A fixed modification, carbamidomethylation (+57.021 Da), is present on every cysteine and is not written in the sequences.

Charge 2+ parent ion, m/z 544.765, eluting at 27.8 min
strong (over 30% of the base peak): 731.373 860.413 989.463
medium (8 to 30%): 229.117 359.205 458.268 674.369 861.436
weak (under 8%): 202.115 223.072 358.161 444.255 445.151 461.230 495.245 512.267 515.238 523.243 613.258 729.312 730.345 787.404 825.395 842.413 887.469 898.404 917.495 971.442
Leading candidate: VEEGESVSPR
Assignment confidence: 99%
Also possible: none in contention
Chemical formula: C44H73N13O19
Order not fixed by the main ion series: G4-S6, S8-R10
Peak assignments: 860.413 [y_8+], 731.373 [y_7+], 989.463 [y_9+], 359.205 [y_3+], 229.117 [b_2+], 458.268 [y_4+], 842.413 [y_8-H2O+], 358.161 [b_3+], 613.258 [b_6-H2O+], 971.442 [y_9-H2O+]

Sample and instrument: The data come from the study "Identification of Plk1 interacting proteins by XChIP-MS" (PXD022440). Origin (species): Xenopus laevis. Conditions of this sample: material: chromatin immunoprecipitate from sperm nuclei replicated in egg extract; extract: formaldehyde cross-linked chromatin immunoprecipitation, in-gel tryptic digest. The protein sample was treated with trypsin for digestion. MS instrument: TripleTOF 4600.